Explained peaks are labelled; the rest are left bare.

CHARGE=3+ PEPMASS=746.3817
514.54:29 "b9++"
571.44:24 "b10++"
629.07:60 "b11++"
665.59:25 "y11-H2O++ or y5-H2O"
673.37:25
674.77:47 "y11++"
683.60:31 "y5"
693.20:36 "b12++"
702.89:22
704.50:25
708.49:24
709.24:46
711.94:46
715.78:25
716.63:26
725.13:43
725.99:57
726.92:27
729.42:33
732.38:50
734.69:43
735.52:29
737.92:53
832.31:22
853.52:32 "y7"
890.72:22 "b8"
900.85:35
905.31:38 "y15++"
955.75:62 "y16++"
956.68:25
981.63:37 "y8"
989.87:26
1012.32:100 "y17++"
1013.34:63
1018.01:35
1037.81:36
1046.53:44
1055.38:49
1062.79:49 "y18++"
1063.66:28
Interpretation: ITLTSRAFHNDQLGPFYEK 0.99
Modified residues: none
Calculated monoisotopic mass: 2236.1277 Da
Mass error: -2.0 ppm
Matched intensity: 39%
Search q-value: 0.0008
Protein: Ornithine aminotransferase (rocD, P38021)
Organism: Bacillus subtilis
Precursor neutral mass: 2236.123 Da

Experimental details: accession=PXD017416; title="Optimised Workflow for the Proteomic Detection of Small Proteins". The biological material was derived from Bacillus subtilis subsp. subtilis str. 168. Experimental condition: strain: 168 trp+; material: cells; extract: Lys-C digest; method: LTQ Orbitrap Elite, CID. Fragmentation | CID. The fragment scans are low resolution (about ±0.5 m/z).